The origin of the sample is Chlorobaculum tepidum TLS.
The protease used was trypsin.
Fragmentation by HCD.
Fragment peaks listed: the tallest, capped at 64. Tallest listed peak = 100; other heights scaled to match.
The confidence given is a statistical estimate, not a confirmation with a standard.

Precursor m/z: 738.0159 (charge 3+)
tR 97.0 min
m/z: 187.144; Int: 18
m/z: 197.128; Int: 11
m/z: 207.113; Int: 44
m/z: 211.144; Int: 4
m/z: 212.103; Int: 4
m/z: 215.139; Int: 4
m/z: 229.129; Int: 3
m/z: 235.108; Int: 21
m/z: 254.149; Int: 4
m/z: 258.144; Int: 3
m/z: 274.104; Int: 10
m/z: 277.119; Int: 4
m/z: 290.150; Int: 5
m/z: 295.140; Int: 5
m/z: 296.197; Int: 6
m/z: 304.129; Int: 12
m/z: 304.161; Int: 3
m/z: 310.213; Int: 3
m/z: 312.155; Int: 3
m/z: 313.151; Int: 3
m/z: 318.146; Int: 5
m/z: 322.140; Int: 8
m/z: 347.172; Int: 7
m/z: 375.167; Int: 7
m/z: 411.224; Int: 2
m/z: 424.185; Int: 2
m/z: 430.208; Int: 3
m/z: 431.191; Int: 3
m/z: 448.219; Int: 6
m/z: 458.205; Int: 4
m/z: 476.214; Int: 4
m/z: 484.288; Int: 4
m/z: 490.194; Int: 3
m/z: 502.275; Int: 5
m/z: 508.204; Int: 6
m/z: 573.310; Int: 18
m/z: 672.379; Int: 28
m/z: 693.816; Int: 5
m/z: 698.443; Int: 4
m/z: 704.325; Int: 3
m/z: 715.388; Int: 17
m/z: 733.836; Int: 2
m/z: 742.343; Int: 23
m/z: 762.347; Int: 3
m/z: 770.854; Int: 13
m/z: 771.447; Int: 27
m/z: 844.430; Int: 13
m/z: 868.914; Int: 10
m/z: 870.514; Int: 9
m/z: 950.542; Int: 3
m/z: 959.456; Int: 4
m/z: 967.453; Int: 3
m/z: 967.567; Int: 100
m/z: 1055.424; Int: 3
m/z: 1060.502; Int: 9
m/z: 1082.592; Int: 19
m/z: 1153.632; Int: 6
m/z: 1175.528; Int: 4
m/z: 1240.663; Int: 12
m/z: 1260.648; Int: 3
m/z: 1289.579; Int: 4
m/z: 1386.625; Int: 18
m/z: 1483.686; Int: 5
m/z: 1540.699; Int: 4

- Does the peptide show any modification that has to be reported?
  No, there is none to report.

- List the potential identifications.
  1) TGPGYPVGPPNDTDEPWKER, near certain

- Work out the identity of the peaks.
  212.103 is int(GPG) | 254.149 is int(PVG) | 295.140 is b4-H2O | 304.161 is y2 | 313.151 is b4 | 318.146 is int(PGY) | 375.167 is int(GPGY) | 424.185 is int(PPND) | 448.219 is a5 | 458.205 is b5-H2O | 476.214 is b5 | 693.816 is y11++ | 715.388 is y5 | 733.836 is y12-NH3++ | 742.343 is y12++ | 762.347 is y13-NH3++ | 770.854 is y13++ | 844.430 is y6 | 868.914 is y15++ | 959.456 is y7 | 1060.502 is y8 | 1175.528 is y9 | 1289.579 is y10 | 1386.625 is y11 | 1483.686 is y12 | 1540.699 is y13
Likely co-fragmented peptide: SFSADPVVVAQQAR (2+), giving 235.108 is b2 | 322.140 is b3 | 502.275 is y4 | 508.204 is b5 | 573.310 is y5 | 672.379 is y6 | 704.325 is b7 | 771.447 is y7 | 870.514 is y8 | 967.567 is y9 | 1082.592 is y10 | 1153.632 is y11 | 1240.663 is y12